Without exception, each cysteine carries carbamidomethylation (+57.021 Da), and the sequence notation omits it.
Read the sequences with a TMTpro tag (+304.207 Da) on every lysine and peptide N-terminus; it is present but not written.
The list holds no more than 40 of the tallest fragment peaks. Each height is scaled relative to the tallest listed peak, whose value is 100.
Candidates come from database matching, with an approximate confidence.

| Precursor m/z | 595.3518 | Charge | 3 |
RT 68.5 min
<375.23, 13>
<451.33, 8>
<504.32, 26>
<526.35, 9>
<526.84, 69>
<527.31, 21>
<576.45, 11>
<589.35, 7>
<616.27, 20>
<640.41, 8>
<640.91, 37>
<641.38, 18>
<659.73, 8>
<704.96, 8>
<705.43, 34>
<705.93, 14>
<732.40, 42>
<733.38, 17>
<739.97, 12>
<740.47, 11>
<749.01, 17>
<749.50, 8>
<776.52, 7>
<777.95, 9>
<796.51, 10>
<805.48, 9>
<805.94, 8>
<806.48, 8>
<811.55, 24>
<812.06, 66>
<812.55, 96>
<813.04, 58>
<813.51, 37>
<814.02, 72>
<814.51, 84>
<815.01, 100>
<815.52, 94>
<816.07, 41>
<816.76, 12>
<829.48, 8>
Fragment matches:
| m/z | ion |
|---|---|
| 526.84 | b4^2 |
| 732.40 | y6 |
| 705.43 | b7^2 |
| 504.32 | y4 |
| 641.38 | b6^2 |
| 733.38 | y6 iso1 |
| 749.01 | b8^2 |
| 375.23 | y3 |
| 739.97 | b8-H2O^2 |
| 576.45 | b5^2 |
| 796.51 | b9-H2O^2 |
| 805.48 | b9^2 |
| 640.41 | y8^2 |
| 829.48 | y7-H2O |
| 589.35 | p-H2O^3 |
Peptide: SLKDVEESIR (0.99)
Monoisotopic mass: 1783.0337 Da
Precursor mass error: -0.0 ppm
Matched intensity: 26%
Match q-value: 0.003
Residues the ladder does not order: S1-L2, K3-D4

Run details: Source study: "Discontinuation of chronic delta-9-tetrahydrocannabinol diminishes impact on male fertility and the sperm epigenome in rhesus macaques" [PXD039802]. Sample source (organism): Macaca mulatta. Conditions of this sample: run type: fraction series; material: seminal fluid; mixed conditions: pre-THC, moderate THC, heavy THC and post-discontinuation samples plus pooled reference. Enzyme used for proteolysis: trypsin. Measurements were performed with Orbitrap Fusion as the instrument. Fragment tolerance: 0.5 m/z.